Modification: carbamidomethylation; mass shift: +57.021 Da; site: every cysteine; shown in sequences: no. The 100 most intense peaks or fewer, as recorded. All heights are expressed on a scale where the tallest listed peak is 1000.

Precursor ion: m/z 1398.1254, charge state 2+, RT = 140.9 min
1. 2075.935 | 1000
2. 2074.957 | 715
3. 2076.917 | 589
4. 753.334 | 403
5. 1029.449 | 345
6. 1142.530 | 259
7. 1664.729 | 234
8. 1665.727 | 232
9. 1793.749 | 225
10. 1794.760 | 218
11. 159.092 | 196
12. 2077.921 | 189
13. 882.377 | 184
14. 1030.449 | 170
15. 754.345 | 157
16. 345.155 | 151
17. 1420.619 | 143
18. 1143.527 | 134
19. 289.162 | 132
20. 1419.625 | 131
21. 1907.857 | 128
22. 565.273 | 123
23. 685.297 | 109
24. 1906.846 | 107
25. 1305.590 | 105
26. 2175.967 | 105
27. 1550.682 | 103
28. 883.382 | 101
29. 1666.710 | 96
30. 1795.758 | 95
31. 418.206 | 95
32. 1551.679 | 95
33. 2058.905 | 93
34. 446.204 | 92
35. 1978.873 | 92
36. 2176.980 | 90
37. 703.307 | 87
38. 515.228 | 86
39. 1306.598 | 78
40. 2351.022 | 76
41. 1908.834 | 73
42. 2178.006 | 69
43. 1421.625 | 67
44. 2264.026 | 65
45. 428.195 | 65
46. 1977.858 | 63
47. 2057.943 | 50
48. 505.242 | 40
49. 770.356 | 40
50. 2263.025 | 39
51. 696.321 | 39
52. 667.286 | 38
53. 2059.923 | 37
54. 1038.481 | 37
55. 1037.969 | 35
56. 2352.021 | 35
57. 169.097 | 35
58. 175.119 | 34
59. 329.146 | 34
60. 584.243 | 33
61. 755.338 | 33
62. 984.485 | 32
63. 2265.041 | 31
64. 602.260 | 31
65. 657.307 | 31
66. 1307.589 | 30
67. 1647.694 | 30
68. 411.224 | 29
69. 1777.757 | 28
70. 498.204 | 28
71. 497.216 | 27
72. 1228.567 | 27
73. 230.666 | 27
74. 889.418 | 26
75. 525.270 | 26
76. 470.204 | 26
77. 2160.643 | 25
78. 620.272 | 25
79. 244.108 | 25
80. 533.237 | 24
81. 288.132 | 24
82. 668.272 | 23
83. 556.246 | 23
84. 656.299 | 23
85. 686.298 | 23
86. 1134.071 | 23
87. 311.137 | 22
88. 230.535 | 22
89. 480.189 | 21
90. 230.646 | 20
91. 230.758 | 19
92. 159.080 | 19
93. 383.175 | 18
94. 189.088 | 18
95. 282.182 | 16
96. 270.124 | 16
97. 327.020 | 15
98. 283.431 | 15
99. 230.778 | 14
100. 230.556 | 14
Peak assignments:
ion	m/z
y1	175.12
y2	289.16
y3	418.21
y4	565.27
y5	696.32
y6	753.33
y7	882.38
y8	1029.45
y9	1142.53
y10	1305.59
y11	1419.63
y12	1550.68
y13	1664.73
y14	1793.75
y15	1906.85
y16	1977.86
y17	2074.96
y17^2+	1037.97
y18	2175.97
y19	2263.03
b3	345.16
b4	446.20
b5	533.24
b6	620.27
b9	889.42
y13-NH3	1647.69
y17-NH3	2057.94
b4-H2O	428.20
b5-H2O	515.23
b6-H2O	602.26
b7-H2O	703.31
b10-H2O	984.49
b12-NH3	1228.57
a5	505.24
internal-PA	169.10
internal-TS	189.09
internal-GW	244.11
internal-WT-H2O	270.12
internal-PAL	282.18
internal-WT	288.13
internal-PALE	411.22
internal-PALEN	525.27
Imm-W	159.09
y7 isotope	883.38
y8 isotope	1030.45
y9 isotope	1143.53
y10 isotope	1306.60
y11 isotope	1420.62
y11 2nd isotope	1421.63
y12 isotope	1551.68
y13 isotope	1665.73
y14 isotope	1794.76
y14 2nd isotope	1795.76
y15 isotope	1907.86
y16 isotope	1978.87
y18 isotope	2176.98
y19 isotope	2264.03
y19 2nd isotope	2265.04
Suggested sequence: TGWTSSTPALENMNYLFEGMFENR, 0.99
Calculated mass: 2794.2367 Da; Mass error: -0.2 ppm; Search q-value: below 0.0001; Neutral mass: 2794.236 Da; Order taken from the database: T1-W3

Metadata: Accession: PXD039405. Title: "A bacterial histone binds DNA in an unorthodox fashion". Sample conditions: organism: Bdellovibrio bacteriovorus; material: cells; extract: whole cell extract; method: Q Exactive, HCD, 120 min gradient. The proteins were cleaved with trypsin. Frag. method: HCD.